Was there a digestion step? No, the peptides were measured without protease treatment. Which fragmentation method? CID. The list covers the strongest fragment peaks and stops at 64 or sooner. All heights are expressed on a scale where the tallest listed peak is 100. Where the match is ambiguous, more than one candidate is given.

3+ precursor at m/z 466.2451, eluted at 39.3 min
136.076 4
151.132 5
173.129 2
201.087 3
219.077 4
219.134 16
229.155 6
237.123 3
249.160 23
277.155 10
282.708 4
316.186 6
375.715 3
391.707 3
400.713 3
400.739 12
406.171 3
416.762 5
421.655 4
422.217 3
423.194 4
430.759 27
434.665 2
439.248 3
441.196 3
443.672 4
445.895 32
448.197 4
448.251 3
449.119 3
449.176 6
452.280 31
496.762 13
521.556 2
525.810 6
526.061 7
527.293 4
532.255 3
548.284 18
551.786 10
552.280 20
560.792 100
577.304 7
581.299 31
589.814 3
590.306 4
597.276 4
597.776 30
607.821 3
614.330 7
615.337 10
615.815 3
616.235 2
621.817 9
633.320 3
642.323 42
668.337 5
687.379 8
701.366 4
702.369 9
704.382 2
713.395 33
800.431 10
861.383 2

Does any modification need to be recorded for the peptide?
Nope.

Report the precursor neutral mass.
By the relation M = (m/z − 1.00728) × 3, M is 1395.713 Da.

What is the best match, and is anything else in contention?
IYQDRDQFAKL
Reliability: secure, 99%

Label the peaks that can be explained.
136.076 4 immonium Y
151.132 5 none
173.129 2 none
201.087 3 none
219.077 4 none
219.134 16 none
229.155 6 none
237.123 3 none
249.160 23 a2
277.155 10 b2
282.708 4 none
316.186 6 none
375.715 3 none
391.707 3 none
400.713 3 none
400.739 12 none
406.171 3 none
416.762 5 none
421.655 4 none
422.217 3 none
423.194 4 none
430.759 27 none
434.665 2 none
439.248 3 y7^2+
441.196 3 none
443.672 4 none
445.895 32 none
448.197 4 none
448.251 3 none
449.119 3 none
449.176 6 none
452.280 31 none
496.762 13 y8^2+
521.556 2 none
525.810 6 none
526.061 7 none
527.293 4 none
532.255 3 none
548.284 18 none
551.786 10 y9-H2O^2+
552.280 20 y9-NH3^2+
560.792 100 y9^2+
577.304 7 none
581.299 31 none
589.814 3 none
590.306 4 none
597.276 4 none
597.776 30 none
607.821 3 none
614.330 7 none
615.337 10 none
615.815 3 none
616.235 2 none
621.817 9 none
633.320 3 b10^2+
642.323 42 y10^2+
668.337 5 none
687.379 8 none
701.366 4 none
702.369 9 none
704.382 2 none
713.395 33 none
800.431 10 none
861.383 2 none

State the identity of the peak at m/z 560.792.
m/z 560.792 represents y9^2+, namely the last 9 residues (QDRDQFAKL), charge 2+.